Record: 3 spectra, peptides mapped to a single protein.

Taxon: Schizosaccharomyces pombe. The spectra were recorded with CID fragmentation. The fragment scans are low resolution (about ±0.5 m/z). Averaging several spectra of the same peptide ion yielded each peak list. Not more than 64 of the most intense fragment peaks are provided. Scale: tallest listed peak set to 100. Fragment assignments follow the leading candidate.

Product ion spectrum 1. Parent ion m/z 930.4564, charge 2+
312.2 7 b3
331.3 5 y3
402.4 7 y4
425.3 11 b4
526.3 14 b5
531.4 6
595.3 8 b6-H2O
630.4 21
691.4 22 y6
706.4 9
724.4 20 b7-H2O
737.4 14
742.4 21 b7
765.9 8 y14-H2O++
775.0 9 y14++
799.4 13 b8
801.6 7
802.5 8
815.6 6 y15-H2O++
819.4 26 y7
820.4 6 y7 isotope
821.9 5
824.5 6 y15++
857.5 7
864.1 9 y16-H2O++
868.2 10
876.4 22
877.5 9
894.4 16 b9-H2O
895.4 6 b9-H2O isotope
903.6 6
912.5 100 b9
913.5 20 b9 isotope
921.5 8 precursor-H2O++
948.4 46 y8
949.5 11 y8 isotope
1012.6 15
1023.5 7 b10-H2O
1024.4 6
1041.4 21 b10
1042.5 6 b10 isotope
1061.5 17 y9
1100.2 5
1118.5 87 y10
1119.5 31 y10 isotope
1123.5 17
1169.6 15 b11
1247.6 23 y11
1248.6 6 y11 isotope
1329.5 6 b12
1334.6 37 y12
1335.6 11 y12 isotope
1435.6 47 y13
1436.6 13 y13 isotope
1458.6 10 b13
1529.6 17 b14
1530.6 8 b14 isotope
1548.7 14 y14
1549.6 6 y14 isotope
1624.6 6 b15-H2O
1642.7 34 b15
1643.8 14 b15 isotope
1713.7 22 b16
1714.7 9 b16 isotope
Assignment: DPVLTSEGIEQC[+57.0215]EALAK
Match probability: 99%

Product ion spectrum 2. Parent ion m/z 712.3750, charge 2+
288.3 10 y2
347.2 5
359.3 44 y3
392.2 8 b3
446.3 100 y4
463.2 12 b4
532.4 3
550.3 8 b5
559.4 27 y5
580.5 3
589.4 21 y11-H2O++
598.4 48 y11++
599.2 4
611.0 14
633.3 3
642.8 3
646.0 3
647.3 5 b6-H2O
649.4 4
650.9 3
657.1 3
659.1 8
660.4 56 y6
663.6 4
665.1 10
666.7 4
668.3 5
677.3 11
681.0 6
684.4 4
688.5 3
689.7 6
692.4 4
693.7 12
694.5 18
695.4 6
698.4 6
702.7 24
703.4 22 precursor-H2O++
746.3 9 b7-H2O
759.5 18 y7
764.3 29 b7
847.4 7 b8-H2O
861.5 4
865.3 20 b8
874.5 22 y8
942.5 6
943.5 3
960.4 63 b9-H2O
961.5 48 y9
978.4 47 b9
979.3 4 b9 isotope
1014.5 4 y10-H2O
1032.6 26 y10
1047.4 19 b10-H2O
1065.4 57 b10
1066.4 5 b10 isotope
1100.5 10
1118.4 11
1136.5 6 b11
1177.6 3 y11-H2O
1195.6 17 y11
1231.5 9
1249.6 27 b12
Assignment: DIYASDVTISAIR
Match probability: 99%

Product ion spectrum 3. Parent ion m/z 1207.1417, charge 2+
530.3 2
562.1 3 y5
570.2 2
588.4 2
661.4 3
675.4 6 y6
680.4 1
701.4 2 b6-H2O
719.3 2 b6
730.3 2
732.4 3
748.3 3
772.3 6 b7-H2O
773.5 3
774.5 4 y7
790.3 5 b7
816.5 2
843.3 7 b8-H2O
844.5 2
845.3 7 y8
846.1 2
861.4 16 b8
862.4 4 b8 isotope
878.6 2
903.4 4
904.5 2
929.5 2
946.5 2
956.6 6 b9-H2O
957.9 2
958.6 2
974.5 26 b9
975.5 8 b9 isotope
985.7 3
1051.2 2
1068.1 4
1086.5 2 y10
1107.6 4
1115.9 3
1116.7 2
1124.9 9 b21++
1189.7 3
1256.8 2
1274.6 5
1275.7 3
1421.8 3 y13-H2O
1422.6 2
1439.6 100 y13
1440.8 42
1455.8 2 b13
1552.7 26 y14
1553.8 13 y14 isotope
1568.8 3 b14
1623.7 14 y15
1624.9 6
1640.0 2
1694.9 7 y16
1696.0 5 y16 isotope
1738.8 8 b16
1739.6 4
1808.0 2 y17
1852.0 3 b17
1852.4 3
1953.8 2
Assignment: EALEYLAALPQQQIAVITHSAF
Match probability: 99%

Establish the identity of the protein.
Probable phosphatase SPAC5H10.03 (SPAC5H10.03, Q09676).

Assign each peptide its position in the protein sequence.
DPVLTSEGIEQCEALAK (31-47), DIYASDVTISAIR (134-146), EALEYLAALPQQQIAVITHSAF (149-170).

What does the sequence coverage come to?
52 of 219 residues; coverage 24%.